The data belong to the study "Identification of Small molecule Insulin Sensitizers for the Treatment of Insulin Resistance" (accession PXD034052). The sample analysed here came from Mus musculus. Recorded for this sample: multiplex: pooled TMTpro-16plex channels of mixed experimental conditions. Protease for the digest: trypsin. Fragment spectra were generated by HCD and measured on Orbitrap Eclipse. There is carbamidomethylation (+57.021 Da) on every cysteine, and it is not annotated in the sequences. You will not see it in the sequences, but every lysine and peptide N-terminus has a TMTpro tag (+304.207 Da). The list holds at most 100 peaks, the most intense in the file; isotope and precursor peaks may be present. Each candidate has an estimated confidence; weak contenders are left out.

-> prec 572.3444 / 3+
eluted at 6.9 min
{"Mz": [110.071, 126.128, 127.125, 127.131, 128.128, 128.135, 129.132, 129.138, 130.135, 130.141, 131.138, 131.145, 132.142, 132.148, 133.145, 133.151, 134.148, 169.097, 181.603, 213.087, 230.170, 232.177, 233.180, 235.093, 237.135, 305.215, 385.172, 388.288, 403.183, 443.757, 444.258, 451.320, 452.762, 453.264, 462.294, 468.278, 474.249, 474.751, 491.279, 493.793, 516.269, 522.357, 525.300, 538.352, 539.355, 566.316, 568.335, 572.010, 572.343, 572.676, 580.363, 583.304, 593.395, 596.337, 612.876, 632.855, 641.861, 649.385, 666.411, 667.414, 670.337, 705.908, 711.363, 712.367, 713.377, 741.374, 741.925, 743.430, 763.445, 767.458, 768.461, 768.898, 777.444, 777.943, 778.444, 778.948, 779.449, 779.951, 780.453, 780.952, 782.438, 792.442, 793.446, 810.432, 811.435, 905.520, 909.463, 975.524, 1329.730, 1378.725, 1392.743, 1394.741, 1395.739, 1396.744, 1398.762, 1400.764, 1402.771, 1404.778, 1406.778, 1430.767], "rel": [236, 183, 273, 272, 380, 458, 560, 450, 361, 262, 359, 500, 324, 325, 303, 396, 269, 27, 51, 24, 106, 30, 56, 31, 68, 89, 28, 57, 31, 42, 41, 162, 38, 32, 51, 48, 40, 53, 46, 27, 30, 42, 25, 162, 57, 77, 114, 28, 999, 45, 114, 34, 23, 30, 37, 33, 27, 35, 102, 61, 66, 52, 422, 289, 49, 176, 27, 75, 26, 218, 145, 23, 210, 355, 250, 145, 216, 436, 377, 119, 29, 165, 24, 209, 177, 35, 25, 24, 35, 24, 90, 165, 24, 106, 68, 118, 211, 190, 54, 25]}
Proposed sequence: GEKPDEK
Estimated probability: 45%
Also possible: none found
Observed mass: 1714.011 Da
Fragment ions: y1+ (451.32), y2+ (580.36), y4+ (792.44), y5++ (612.88), b2+ (491.28), b3++ (462.29), b5++ (568.34), b6++ (632.86), precursor+++ (572.34), whole tag (305.22), reporter ion (126.13), reporter ion (127.13), reporter ion (127.13), reporter ion (128.13), reporter ion (128.14), reporter ion (129.13), reporter ion (129.14), reporter ion (130.14), reporter ion (130.14), reporter ion (131.14), reporter ion (131.15), reporter ion (132.14), reporter ion (132.15), reporter ion (133.15), reporter ion (133.15), reporter ion (134.15), precursor+++ iso1 (572.68), y4+ iso1 (793.45)